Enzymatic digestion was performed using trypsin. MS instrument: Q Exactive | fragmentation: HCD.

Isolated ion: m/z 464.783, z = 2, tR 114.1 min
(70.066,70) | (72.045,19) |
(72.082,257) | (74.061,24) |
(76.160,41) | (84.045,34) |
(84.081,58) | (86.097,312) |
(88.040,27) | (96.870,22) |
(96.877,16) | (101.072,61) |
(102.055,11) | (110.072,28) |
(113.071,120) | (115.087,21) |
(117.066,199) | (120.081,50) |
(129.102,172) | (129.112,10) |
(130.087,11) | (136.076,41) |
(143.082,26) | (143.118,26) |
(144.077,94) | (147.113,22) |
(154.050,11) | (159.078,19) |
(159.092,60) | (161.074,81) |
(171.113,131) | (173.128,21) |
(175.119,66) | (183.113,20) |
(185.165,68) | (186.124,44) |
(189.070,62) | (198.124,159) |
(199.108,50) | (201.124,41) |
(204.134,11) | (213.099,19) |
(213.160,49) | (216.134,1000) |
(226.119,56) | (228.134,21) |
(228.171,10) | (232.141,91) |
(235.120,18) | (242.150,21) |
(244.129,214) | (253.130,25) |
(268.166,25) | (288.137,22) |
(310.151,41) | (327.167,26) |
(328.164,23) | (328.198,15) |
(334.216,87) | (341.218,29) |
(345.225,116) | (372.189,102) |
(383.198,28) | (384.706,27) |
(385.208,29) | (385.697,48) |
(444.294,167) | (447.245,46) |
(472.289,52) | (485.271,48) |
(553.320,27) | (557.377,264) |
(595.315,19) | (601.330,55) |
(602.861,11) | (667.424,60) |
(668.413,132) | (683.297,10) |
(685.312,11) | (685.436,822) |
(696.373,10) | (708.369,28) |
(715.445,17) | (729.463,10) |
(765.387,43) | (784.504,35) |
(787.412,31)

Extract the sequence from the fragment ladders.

Precursor m/z 464.783 at 2+ works out to 927.551 Da neutral mass.

y series | from C-terminus | start H2O + H+ (19.018):
y1 175.119: +156.101 = R
y2 232.141: +57.022 = G
y3 345.225: +113.084 = L/I
y4 444.294: +99.069 = V
y5 557.377: +113.083 = L/I
y6 685.436: +128.059 = Q
y7 784.504: +99.068 = V
How far from the last y ion to MH+? 144.05 = S with the terminal +57.02

b ladder, starting at 1.007 for a proton, read from the N-terminus:
b2 244.129: +243.122 = a gap (could be D + K, or R + S, in either order)
b3 372.189: +128.060 = Q
b4 485.271: +113.082 = L/I

Match = [+57.0215]-SVQLVLGR, mass (calc.) = 927.550 Da. Note that the steps do not separate L from I.

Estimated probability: 85%
Fragment matches: 72.082 (immonium V); 84.045 (immonium Q-NH3); 86.097 (immonium L/I); 101.072 (immonium Q); 117.066 (a1); 143.118 (internal-LG-CO); 171.113 (internal-LG); 175.119 (y1); 185.165 (internal-LV-CO); 213.160 (internal-LV); 216.134 (a2); 226.119 (b2-H2O); 228.134 (internal-VQ); 232.141 (y2); 242.150 (internal-QL); 244.129 (b2); 328.198 (y3-NH3); 341.218 (internal-VQL); 345.225 (y3); 372.189 (b3); 444.294 (y4); 485.271 (b4); 557.377 (y5); 668.413 (y6-NH3); 685.436 (y6); 784.504 (y7)